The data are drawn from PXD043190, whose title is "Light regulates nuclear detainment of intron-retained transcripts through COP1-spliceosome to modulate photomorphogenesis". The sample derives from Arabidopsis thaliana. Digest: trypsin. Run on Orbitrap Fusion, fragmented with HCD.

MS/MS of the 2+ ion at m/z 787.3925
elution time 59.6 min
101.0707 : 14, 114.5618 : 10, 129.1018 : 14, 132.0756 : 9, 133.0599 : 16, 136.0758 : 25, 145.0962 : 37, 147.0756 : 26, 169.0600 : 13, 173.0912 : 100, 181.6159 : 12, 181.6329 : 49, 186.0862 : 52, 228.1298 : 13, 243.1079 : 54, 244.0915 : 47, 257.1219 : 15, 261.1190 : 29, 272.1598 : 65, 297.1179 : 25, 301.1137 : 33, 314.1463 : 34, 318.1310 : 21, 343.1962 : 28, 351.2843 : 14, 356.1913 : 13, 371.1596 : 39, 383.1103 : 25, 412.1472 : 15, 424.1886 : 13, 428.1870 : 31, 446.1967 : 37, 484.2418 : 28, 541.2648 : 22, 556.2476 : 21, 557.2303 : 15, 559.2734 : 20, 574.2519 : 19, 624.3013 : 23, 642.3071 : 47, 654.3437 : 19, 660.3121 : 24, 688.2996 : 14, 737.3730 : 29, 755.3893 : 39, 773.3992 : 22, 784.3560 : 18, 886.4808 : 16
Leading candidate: TAVATDTILNQQGQN
Assignment confidence: 0.99
PTMs: none | Calculated monoisotopic mass: 1572.7744 Da | Error: -2.5 ppm | Matched intensity: 66% | Bond coverage: 11 of 14 | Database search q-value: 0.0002 | Observed mass: 1572.770 Da | Specificity: one end was not made by the enzyme
Assigned peaks: 133.0599 y1 | 261.1190 y2 | 446.1967 y4 | 574.2519 y5 | 688.2996 y6 | 173.0912 b2 | 272.1598 b3 | 343.1962 b4 | 559.2734 b6 | 660.3121 b7 | 773.3992 b8 | 886.4808 b9 | 243.1079 y2-H2O | 244.0915 y2-NH3 | 301.1137 y3-NH3 | 428.1870 y4-H2O | 557.2303 y5-NH3 | 784.3560 y7-NH3 | 541.2648 b6-H2O | 642.3071 b7-H2O | 755.3893 b8-H2O | 145.0962 a2 | 186.0862 QG internal | 257.1219 QQ internal | 314.1463 QQG internal | 356.1913 LNQ internal | 101.0707 Imm-Q